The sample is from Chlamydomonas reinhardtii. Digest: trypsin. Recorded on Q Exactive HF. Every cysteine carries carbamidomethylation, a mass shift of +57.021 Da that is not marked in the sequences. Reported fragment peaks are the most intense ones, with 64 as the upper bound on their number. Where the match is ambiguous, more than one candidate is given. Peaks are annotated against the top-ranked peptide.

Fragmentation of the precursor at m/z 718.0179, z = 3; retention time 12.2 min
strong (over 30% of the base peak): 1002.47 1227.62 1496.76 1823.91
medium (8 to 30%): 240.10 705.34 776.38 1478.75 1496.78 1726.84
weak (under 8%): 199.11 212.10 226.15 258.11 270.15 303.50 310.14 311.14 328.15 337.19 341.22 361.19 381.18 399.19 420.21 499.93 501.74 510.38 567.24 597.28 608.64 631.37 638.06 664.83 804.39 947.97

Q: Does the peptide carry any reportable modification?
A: None to report.

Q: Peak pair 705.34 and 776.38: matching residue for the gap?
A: It works out to 71.04, which fits alanine (A) (residue mass 71.04).

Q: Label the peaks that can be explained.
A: 420.21 [y4] | 705.34 [y7] | 776.38 [y8] | 1002.47 [y10] | 501.74 [y10++] | 1227.62 [y12] | 664.83 [y13++] | 1496.76 [y15] | 1726.84 [y17] | 1823.91 [y18] | 608.64 [y18+++] | 947.97 [y19++] | 258.11 [b2] | 1478.75 [y15-H2O] | 804.39 [y16-H2O++] | 240.10 [b2-H2O] | 311.14 [b3-H2O] | 199.11 [int(PT)] | 226.15 [int(PK)] | 270.15 [int(APT)] | 310.14 [int(PTE-H2O)] | 328.15 [int(PTE)] | 399.19 [int(APTE)] | 597.28 [int(PTEPAT)]

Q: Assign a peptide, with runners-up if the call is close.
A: EQAPTEPATPKPEAPSTSGEK
Confidence: confident